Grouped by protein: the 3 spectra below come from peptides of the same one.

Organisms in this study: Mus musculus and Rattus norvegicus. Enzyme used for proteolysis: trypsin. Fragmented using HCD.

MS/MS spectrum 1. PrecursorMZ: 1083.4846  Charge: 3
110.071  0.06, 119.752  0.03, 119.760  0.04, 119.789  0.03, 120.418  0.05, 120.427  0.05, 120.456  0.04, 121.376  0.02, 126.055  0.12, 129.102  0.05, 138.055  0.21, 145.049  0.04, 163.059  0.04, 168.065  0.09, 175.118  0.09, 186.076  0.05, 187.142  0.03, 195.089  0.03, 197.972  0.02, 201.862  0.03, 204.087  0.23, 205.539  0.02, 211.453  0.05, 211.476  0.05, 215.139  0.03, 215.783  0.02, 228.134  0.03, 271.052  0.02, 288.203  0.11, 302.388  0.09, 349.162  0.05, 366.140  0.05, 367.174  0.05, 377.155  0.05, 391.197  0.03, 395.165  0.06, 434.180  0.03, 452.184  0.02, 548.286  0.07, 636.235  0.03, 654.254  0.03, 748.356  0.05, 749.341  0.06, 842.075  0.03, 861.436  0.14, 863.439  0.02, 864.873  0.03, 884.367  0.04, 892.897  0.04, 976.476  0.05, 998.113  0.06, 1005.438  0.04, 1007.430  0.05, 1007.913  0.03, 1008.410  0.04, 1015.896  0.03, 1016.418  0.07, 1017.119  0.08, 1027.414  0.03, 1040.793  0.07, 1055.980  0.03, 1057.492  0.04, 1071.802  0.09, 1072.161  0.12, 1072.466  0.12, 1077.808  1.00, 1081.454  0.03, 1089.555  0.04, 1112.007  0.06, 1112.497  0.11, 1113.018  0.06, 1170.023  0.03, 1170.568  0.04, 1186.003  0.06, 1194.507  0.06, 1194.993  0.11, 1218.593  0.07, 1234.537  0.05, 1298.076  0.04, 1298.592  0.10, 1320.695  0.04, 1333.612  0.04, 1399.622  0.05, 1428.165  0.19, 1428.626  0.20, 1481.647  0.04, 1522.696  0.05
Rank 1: EAGHGSDKEDISRDTEGMDEIDLAEMELR
ID confidence: high, 99%
Peak assignments: 175.118 [y1 +R]; 288.203 [y2 +L]; 548.286 [y4 +ME]; 748.356 [y6 +AE]; 861.436 [y7 +L]; 976.476 [y8 +D]; 1089.555 [y9 +I]; 1218.593 [y10 +E]; 1333.612 [y11 +D]; 1112.007 [y19++]; 1298.076 [y22++ +KED]; 395.165 [b4]; 452.184 [b5 +G]; 654.254 [b7 +SD]; 749.341 [b14++]; 892.897 [b17++ +TEG]; 1015.896 [b19++ +MD]; 1194.507 [b22++ +EID]; 377.155 [b4-H2O]; 434.180 [b5-H2O]; 636.235 [b7-H2O]; 1008.410 [b10-H2O]; 884.367 [b17-NH3++]; 1007.430 [b19-NH3++]; 1186.003 [b22-NH3++]; 367.174 [a4]; 1077.808 [prec-NH3+++]; 110.071 [immonium H]; 1112.497 [y19++ M+1]; 1194.993 [b22++ M+1]; 1298.592 [y22++ M+1]

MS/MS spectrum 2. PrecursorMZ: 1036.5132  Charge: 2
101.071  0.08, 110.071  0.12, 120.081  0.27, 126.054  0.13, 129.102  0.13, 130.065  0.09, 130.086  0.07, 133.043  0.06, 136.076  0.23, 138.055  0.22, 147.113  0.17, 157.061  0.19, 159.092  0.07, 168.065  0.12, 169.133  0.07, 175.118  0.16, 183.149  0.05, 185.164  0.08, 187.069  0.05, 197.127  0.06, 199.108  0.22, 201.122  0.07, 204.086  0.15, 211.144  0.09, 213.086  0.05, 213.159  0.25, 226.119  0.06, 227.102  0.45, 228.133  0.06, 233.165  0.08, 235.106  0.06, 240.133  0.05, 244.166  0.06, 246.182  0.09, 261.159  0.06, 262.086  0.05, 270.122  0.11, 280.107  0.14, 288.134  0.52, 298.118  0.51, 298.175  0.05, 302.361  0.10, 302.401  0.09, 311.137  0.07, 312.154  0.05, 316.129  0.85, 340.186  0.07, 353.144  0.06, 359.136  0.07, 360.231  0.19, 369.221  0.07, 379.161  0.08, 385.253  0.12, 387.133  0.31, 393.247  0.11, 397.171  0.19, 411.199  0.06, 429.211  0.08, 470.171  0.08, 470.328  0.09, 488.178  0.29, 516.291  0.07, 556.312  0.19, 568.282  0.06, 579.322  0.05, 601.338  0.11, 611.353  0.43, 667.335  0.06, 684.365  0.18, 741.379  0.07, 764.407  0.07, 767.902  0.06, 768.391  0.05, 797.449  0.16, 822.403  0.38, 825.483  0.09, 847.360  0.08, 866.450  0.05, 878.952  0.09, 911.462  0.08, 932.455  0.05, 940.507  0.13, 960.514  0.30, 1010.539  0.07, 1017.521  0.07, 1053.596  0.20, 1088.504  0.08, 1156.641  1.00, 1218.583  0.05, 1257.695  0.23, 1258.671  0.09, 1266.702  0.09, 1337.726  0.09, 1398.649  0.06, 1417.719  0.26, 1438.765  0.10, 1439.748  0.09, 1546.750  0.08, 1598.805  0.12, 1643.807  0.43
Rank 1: EWLPEC[Carbamidomethyl]TPVYIQYFVK
ID confidence: high, 99%
Peak assignments: 147.113 [y1 +K]; 246.182 [y2 +V]; 393.247 [y3 +F]; 556.312 [y4 +Y]; 684.365 [y5 +Q]; 797.449 [y6 +I]; 960.514 [y7 +Y]; 1156.641 [y9 +PV]; 1257.695 [y10 +T]; 1417.719 [y11 +C[Carbamidomethyl]]; 1546.750 [y12 +E]; 1643.807 [y13 +P]; 822.403 [y13++]; 878.952 [y14++ +L]; 316.129 [b2 +EW]; 429.211 [b3 +L]; 129.102 [y1-H2O]; 130.086 [y1-NH3]; 667.335 [y5-NH3]; 298.118 [b2-H2O]; 411.199 [b3-H2O]; 288.134 [a2]; 169.133 [internal-PV-CO]; 183.149 [internal-LP-CO]; 197.127 [internal-PV]; 199.108 [internal-TP]; 211.144 [internal-LP]; 227.102 [internal-PE]; 262.086 [internal-C[Carbamidomethyl]T]; 298.175 [internal-TPV]; 311.137 [internal-YF]; 340.186 [internal-LPE]; 359.136 [internal-C[Carbamidomethyl]TP]; 387.133 [internal-PEC[Carbamidomethyl]]; 488.178 [internal-PEC[Carbamidomethyl]T]; 568.282 [internal-YIQY]; 601.338 [internal-PVYIQ]; 101.071 [immonium Q]; 120.081 [immonium F]; 133.043 [immonium C(cam)]; 136.076 [immonium Y]; 159.092 [immonium W]

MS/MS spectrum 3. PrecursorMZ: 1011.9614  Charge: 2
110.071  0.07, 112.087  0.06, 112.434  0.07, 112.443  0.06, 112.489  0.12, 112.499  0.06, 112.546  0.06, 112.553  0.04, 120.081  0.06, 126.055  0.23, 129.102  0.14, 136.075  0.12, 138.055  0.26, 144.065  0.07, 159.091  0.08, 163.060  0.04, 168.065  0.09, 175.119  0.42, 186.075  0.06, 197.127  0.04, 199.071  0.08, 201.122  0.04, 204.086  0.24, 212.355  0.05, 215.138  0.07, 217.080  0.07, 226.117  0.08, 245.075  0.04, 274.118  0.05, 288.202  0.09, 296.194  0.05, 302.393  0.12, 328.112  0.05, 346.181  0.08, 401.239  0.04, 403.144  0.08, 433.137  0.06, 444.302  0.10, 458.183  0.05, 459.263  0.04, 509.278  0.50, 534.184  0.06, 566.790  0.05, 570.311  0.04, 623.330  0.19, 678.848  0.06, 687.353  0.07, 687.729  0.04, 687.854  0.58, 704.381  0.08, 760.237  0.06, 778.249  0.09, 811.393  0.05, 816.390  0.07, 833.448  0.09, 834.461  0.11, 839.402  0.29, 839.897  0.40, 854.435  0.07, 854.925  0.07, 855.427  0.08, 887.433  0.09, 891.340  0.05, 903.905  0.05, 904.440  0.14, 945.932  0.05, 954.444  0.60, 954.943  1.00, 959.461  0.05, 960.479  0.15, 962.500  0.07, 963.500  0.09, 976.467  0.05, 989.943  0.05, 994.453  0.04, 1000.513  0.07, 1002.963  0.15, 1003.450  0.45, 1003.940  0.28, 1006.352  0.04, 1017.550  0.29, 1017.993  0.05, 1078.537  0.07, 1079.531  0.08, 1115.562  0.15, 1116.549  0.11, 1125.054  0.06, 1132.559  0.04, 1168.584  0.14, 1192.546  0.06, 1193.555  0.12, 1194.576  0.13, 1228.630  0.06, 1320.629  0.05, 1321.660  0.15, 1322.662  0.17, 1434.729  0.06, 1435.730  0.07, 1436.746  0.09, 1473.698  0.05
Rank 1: DTEGMDEIDLAEMELRR
ID confidence: high, 99%
Peak assignments: 175.119 [y1 +R]; 444.302 [y3 +LR]; 704.381 [y5 +ME]; 904.440 [y7 +AE]; 1017.550 [y8 +L]; 509.278 [y8++]; 1132.559 [y9 +D]; 566.790 [y9++]; 623.330 [y10++ +I]; 687.854 [y11++ +E]; 839.402 [y14++ +GMD]; 903.905 [y15++ +E]; 954.444 [y16++ +T]; 217.080 [b2 +DT]; 403.144 [b4 +EG]; 534.184 [b5 +M]; 778.249 [b7 +DE]; 891.340 [b8 +I]; 1006.352 [b9 +D]; 687.353 [y5-NH3]; 816.390 [y6-NH3]; 887.433 [y7-NH3]; 1000.513 [y8-NH3]; 1115.562 [y9-NH3]; 1228.630 [y10-NH3]; 678.848 [y11-H2O++]; 945.932 [y16-NH3++]; 199.071 [b2-H2O]; 328.112 [b3-H2O]; 760.237 [b7-H2O]; 1002.963 [prec-H2O++]; 1003.450 [prec-NH3++]; 245.075 [internal-DE]; 433.137 [internal-EGMD]; 112.087 [immonium R-NH3]; 839.897 [y14++ M+1]; 954.943 [y16++ M+1]; 1003.940 [prec-NH3++ M+1]; 1116.549 [y9-NH3 M+1]

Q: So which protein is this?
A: Plasma membrane calcium-transporting ATPase 4 (Atp2b4, Q6Q477, Mus musculus).

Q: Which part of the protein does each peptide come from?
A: EWLPECTPVYIQYFVK (394-409), EAGHGSDKEDISRDTEGMDEIDLAEMELR (1060-1088), DTEGMDEIDLAEMELRR (1073-1089).

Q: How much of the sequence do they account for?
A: 46 of 1205 residues; coverage 4%.